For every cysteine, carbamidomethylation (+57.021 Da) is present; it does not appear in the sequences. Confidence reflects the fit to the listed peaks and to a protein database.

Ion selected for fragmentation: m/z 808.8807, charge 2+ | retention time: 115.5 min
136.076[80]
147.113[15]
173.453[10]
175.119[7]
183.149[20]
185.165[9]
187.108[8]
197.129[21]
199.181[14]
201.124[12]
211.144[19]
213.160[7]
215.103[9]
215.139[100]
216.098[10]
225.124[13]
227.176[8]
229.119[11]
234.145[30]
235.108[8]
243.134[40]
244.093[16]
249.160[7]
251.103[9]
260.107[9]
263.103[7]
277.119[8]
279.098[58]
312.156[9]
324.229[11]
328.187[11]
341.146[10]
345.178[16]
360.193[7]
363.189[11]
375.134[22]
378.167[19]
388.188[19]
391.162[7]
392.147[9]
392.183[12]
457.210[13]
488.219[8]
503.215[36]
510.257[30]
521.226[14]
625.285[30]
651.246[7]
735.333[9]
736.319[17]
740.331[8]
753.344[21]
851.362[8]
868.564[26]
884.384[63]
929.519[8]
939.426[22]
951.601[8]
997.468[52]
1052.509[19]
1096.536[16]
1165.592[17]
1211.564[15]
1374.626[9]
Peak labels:
147.113 → y1
234.145 → y2
363.189 → y3
510.257 → y4
625.285 → y5
753.344 → y6
884.384 → y7
997.468 → y8
1096.536 → y9
1211.564 → y10
1374.626 → y11
243.134 → b2
521.226 → b4
345.178 → y3-H2O
735.333 → y6-H2O
736.319 → y6-NH3
225.124 → b2-H2O
388.188 → b3-H2O
503.215 → b4-H2O
215.139 → a2
185.165 → internal-VI-CO
187.108 → internal-DV-CO
213.160 → internal-VI
215.103 → internal-DV
216.098 → internal-QD-CO
235.108 → internal-DF-CO
244.093 → internal-QD
251.103 → internal-YD-CO
260.107 → internal-MQ
263.103 → internal-DF
277.119 → internal-FE
279.098 → internal-YD
328.187 → internal-DVI
375.134 → internal-MQD
378.167 → internal-YDV
391.162 → internal-QDF
392.147 → internal-DFE
392.183 → internal-LYD
488.219 → internal-IMQD
136.076 → imm. Y
Possible sequences: {"ELYDVIMQDFESK": 0.99}
Modifications: none | Chemical formula: C72H109N15O25S | Precursor mass error: +1.8 ppm | Matched intensity: 75% | Bonds covered: 11 of 12 | Taxon: Fusobacterium nucleatum

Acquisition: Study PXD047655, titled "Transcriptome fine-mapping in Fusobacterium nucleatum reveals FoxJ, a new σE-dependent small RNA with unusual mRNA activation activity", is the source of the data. The sample under study is from Fusobacterium nucleatum subsp. nucleatum ATCC 23726. The sample: strain: ATCC 23726; material: cells; genome: NZ_CP028109.1. Proteins were digested with trypsin. Mass spectrometer: Orbitrap Fusion. Fragmentation method: HCD.